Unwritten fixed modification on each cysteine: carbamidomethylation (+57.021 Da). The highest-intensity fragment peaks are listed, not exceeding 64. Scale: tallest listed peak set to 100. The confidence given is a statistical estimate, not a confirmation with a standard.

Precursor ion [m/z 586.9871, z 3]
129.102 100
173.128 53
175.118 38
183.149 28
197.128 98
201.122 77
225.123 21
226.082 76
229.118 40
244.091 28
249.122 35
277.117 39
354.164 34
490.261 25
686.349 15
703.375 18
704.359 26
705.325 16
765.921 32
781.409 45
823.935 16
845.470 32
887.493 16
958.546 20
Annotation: {"y1": 175.118, "a2": 201.122, "b2": 229.118, "y4": 490.261, "y13^2+": 765.921, "y7": 845.470, "y8": 958.546}
Candidate: IDSLDEKILELISDR
Certainty: fairly confident, 90%
Mods: none
Chemical formula: C76H131N19O28
Source protein: Bifunctional chorismate mutase/prephenate dehydratase (pheA, Q88M06)
Taxon: Pseudomonas putida
Observed mass: 1757.939 Da
Order taken from the database: I1-D2, S3-K7, L9-L11, I12-D14

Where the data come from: Species of origin: Pseudomonas putida KT2440. Experimental condition: strain: PaW85 (KT2440 isogenic); material: whole cells; genotype: wild type; medium: M9 glucose + casamino acids; time: mid-log phase. The peptides come from proteins digested with trypsin. Instrument used: LTQ Orbitrap XL.